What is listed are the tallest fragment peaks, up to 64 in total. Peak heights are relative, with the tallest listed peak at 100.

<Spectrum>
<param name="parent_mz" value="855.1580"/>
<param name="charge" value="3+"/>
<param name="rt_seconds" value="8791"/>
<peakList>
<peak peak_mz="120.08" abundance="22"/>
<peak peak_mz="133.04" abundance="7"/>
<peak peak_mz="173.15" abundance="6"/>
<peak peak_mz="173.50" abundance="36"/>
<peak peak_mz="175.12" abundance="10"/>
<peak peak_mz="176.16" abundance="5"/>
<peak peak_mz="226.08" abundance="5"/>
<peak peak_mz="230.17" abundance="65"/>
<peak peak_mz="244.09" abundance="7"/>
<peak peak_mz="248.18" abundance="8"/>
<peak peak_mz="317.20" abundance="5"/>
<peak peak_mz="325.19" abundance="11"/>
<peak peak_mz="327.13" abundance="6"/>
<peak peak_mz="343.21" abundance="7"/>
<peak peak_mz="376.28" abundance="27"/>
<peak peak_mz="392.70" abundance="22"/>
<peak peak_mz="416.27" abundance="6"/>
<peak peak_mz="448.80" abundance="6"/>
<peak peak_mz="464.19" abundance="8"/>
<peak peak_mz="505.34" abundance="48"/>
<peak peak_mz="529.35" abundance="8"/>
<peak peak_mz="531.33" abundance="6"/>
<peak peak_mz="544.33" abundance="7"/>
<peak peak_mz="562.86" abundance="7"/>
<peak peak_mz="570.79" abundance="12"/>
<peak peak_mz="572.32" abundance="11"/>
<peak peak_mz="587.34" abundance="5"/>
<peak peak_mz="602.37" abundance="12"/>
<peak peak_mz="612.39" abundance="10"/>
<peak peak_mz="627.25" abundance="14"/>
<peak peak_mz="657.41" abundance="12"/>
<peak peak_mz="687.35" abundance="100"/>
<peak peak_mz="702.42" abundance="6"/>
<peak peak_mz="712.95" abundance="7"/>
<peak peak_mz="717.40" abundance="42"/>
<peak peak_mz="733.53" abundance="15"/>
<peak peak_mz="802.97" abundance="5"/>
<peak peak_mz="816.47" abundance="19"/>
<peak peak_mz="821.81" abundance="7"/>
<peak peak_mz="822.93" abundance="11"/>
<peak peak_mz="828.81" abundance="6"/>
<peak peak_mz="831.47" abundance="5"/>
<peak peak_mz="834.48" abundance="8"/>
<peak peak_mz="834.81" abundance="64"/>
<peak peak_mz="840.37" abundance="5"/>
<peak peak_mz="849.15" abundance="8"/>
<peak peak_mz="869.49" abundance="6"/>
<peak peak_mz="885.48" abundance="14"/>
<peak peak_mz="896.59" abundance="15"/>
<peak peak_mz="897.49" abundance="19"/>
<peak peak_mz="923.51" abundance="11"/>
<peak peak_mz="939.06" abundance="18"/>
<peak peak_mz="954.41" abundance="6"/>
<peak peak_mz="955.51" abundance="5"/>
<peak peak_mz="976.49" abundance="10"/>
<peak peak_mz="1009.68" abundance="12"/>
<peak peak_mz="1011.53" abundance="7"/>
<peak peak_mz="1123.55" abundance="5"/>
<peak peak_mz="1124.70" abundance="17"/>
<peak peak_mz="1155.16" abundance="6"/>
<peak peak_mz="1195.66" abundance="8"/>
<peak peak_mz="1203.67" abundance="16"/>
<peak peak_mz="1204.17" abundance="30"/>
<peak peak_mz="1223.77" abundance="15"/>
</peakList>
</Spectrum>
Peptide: [TMT6plex]-NK[Succinyl]DPLNETVVDLYK[TMT6plex]K[TMT6plex] (prob. 0.90)
Modified residues: a TMT 6/10/11-plex tag on the N-terminus, succinylation on K2, a TMT 6/10/11-plex tag on K14 and a TMT 6/10/11-plex tag on K15; Share of listed intensity explained: 50%; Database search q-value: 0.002; Measured neutral mass: 2562.452 Da; Order taken from the database: N1-K2, T8-V9
Assigned peaks: 226.08 -> int NE-H2O, 230.17 -> tag ion, 244.09 -> int NE, 325.19 -> int PLN, 376.28 -> y1, 392.70 -> b4²⁺, 448.80 -> y3²⁺, 505.34 -> y4²⁺, 544.33 -> a2, 562.86 -> y5²⁺, 570.79 -> b7²⁺, 572.32 -> b2, 612.39 -> y6²⁺, 687.35 -> b3, 733.53 -> y2, 849.15 -> prec-H2O³⁺, 869.49 -> a5, 896.59 -> y3, 897.49 -> b5, 939.06 -> y12²⁺, 1009.68 -> y4, 1011.53 -> b6, 1123.55 -> b7-NH3, 1124.70 -> y5, 1223.77 -> y6

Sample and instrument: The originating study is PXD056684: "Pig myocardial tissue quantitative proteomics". Sampled organism(s): Sus scrofa domesticus. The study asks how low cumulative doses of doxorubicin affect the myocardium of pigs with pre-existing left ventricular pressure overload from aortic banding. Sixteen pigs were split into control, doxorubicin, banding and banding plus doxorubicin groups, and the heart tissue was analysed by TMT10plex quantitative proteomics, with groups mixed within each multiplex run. Sample conditions: strain: Large White; material: myocardial tissue. Proteolysis: trypsin. Fragment spectra were generated by HCD and measured on Orbitrap Fusion.